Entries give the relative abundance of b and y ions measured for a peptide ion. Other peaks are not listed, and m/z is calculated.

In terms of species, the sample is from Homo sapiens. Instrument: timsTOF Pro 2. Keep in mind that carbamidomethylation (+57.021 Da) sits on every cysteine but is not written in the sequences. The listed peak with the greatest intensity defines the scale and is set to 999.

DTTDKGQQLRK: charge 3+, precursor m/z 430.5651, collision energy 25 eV
(303.214,205) y2,(365.222,96) y6^2,(416.298,177) y3,(429.269,751) y7^2,(486.783,642) y8^2,(537.307,999) y9^2,(544.357,350) y4,(587.831,279) y10^2,(618.273,105) b6,(672.415,320) y5,
(729.437,953) y6,(746.332,90) b7,(857.532,248) y7,(874.390,180) b8,(972.559,84) y8

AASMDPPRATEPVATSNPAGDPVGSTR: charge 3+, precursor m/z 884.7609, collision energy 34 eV
(476.181,579) b5,(478.743,923) y10^2,(535.765,435) y11^2,(564.261,846) b11^2,(612.788,579) b12^2,(616.341,366) y6,(670.286,145) b7,(697.840,397) b14^2,(731.368,511) y7,(748.364,579) b15^2,
(788.390,465) y8,(791.880,663) b16^2,(826.388,320) b8,(827.905,175) y17^2,(848.902,374) b17^2,(859.427,397) y9,(932.947,854) b19^2,(956.480,999) y10,(961.457,435) b20^2,(998.472,557) b10,
(1018.971,480) b21^2,(1070.522,389) y11,(1127.515,435) b11,(1146.564,175) y23^2,(1157.555,336) y12,(1212.085,618) y24^2,(1224.568,412) b12,(1323.636,168) b13,(1394.673,313) b14,(1495.721,305) b15,
(1582.753,175) b16

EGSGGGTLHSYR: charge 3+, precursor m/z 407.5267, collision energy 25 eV
(281.640,127) y4^2,(338.182,129) y2,(388.706,89) y6^2,(417.217,140) y7^2,(425.214,584) y3,(445.168,27) b6,(445.728,255) y8^2,(474.238,394) y9^2,(517.754,85) y10^2,(546.265,68) y11^2,
(562.273,999) y4,(659.299,54) b8,(675.357,593) y5,(776.405,110) y6,(833.426,127) y7,(890.448,69) y8,(947.469,60) y9,(1034.501,29) y10

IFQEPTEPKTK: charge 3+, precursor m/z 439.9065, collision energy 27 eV
(237.158,90) y4^2,(248.160,112) y2,(261.160,88) b2,(376.255,288) y3,(389.218,213) b3,(400.729,265) y7^2,(473.308,999) y4,(518.261,268) b4,(586.303,82) b10^2,(602.351,305) y5,
(602.814,116) y10^2,(615.314,94) b5,(703.398,291) y6,(800.451,989) y7,(929.494,341) y8,(1057.552,51) y9

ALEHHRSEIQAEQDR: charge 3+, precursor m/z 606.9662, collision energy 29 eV
(416.215,999) b7^2,(601.307,619) b10^2,(616.305,858) y10^2,(618.284,434) y5,(746.343,261) y6,(817.885,901) y13^2,(859.427,662) y7,(1075.501,717) y9

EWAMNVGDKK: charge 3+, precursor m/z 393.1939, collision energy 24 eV
(275.208,341) y2,(316.129,391) b2,(330.687,334) y6^2,(387.166,361) b3,(390.235,30) y3,(431.726,324) y8^2,(447.256,847) y4,(518.207,172) b4,(546.325,432) y5,(632.250,125) b5,
(660.367,999) y6,(791.408,165) y7,(862.445,138) y8

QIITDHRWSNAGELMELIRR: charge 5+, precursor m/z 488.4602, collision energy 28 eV
(355.234,754) b3,(409.239,999) y6^2,(465.781,787) y7^2,(530.303,737) y8^2,(557.388,474) y4,(558.813,669) y9^2,(686.431,466) y5,(930.555,76) y7

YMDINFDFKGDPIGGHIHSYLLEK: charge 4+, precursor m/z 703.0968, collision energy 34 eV
(276.155,352) y2,(389.239,452) y3,(410.138,578) b3,(445.243,622) y7^2,(501.785,383) y8^2,(502.324,377) y4,(598.825,421) y10^2,(627.336,591) y11^2,(637.265,182) b5,(665.387,396) y5,
(683.878,861) y12^2,(732.404,666) y13^2,(752.419,704) y6,(778.858,415) b13^2,(789.917,565) y14^2,(818.428,565) y15^2,(882.476,157) y16^2,(889.478,999) y7,(956.010,528) y17^2,(1002.562,659) y8,
(1013.523,641) y18^2,(1029.481,352) b18^2,(1087.057,478) y19^2,(1139.621,132) y9,(1144.079,836) y20^2,(1154.528,339) b20^2,(1196.642,320) y10,(1200.621,452) y21^2,(1211.070,289) b21^2,(1253.664,88) y11,
(1258.134,232) y22^2,(1346.572,283) b11,(1463.801,258) y13,(1613.730,113) b14

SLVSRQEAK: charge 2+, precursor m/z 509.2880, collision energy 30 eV
(218.150,668) y2,(387.224,176) b4,(543.325,433) b5,(631.352,251) y5,(671.383,155) b6,(718.384,999) y6,(800.426,518) b7,(817.453,385) y7,(871.463,182) b8,(930.537,289) y8

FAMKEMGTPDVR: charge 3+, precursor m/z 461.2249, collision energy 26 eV
(274.187,911) y2,(350.153,476) b3,(389.214,300) y3,(478.248,417) b4,(486.267,999) y4,(516.761,652) y9^2,(587.315,311) y5,(607.291,370) b5,(617.800,347) y11^2,(644.336,523) y6,
(738.331,353) b6,(775.377,323) y7,(795.353,118) b7,(896.400,423) b8,(904.419,118) y8,(1032.514,241) y9